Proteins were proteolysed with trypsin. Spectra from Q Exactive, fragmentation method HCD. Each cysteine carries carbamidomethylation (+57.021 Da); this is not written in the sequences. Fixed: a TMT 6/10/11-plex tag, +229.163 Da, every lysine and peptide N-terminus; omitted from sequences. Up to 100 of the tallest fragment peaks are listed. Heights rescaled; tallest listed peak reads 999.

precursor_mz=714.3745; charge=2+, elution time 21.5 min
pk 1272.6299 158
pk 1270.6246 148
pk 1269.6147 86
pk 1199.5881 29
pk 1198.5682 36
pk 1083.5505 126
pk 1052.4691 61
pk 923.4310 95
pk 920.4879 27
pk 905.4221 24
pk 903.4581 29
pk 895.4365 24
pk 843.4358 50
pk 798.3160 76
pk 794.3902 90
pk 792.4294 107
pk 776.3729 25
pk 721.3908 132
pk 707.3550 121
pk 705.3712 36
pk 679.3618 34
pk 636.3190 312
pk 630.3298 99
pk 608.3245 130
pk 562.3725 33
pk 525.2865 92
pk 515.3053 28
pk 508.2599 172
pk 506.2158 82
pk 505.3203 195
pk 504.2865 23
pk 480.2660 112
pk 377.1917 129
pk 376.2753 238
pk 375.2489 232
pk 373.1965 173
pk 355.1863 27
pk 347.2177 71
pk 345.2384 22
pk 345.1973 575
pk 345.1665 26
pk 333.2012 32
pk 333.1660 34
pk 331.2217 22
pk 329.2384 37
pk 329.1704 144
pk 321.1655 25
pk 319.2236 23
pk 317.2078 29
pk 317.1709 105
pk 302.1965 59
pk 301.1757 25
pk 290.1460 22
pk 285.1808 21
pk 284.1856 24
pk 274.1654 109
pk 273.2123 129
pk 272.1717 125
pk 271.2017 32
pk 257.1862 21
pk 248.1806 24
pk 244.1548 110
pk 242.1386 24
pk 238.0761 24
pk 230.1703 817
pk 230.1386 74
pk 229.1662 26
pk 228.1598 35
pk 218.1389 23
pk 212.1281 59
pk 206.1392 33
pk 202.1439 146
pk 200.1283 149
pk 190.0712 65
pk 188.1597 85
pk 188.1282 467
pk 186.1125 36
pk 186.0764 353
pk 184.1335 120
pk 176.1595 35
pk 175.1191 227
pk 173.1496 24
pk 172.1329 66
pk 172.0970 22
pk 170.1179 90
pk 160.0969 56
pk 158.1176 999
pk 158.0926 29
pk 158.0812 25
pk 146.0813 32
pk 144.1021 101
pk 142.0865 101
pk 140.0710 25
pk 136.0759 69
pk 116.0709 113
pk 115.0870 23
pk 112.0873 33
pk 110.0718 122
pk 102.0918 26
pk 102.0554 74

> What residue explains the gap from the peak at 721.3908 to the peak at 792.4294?
Spacing 71.0386 -> alanine (A), residue mass 71.0371.

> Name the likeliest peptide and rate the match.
{"DYQASEEK": "99%"}

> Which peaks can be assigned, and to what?
102.0554 immonium E
136.0759 immonium Y
230.1703 intact tag
345.1973 b(1)
376.2753 y(1)
480.2660 a(2)
505.3203 y(2)
508.2599 b(2)
608.3245 a(3)
636.3190 b(3)
679.3618 a(4)
705.3712 precursor-18^2
707.3550 b(4)
721.3908 y(4)
776.3729 b(5)-18
792.4294 y(5)
794.3902 b(5)
895.4365 a(6)
903.4581 y(6)-17
905.4221 b(6)-18
920.4879 y(6)
923.4310 b(6)
1052.4691 b(7)
1083.5505 y(7)

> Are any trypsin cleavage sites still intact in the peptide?
Missed cleavages: none.